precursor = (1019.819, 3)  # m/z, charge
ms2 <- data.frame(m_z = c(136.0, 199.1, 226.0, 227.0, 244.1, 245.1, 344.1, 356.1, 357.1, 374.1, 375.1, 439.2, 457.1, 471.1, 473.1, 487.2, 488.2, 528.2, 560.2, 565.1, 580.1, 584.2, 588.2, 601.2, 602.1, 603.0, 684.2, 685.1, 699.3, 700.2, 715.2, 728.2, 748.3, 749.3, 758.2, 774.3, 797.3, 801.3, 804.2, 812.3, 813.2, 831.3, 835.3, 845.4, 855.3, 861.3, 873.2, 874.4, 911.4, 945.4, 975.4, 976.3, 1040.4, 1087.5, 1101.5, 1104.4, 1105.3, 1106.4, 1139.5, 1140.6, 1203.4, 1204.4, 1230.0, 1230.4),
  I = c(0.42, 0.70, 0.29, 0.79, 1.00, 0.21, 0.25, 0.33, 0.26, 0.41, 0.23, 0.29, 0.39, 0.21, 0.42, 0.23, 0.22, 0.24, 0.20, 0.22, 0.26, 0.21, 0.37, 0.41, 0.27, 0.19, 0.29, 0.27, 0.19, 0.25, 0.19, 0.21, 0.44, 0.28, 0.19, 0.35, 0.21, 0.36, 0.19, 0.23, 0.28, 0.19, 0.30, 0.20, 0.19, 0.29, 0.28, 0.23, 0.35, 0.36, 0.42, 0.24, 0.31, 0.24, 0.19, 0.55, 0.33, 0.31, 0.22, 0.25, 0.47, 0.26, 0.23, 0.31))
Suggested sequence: ILETPEFVDGEVYTNFVENIM(ox)NQDPK (0.99)
Chemical formula: C136H205N31O47S
Intensity explained: 50%
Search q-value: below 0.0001
Protein match: Biotin carboxylase (Tery_3707, Q10YA8)
Residues: 426-451
Observed mass: 3056.435 Da
Ion assignments: y2 244.1 | y4 487.2 | y5 601.2 | y6 748.3 | y7 861.3 | y8 975.4 | y9 1104.4 | y10 1203.4 | b2 227.0 | b3 356.1 | b4 457.1 | b10 1101.5 | b11 1230.4 | b14++ 797.3 | y2-H2O 226.0 | y5-NH3 584.2 | b4-H2O 439.2 | b7-H2O 812.3 | b8-H2O 911.4 | b15-H2O++ 845.4 | a2 199.1 | immonium Y 136.0 | y6 M+1 749.3 | y8 M+1 976.3 | y9 M+1 1105.3 | y10 M+1 1204.4

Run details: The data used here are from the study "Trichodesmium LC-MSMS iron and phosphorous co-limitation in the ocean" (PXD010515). Sampled organism(s): Trichodesmium erythraeum IMS101. Conditions of this sample: strain: IMS101. Protein digestion was performed with trypsin. Data were collected on Orbitrap Fusion. Fragment tolerance: 0.5 m/z.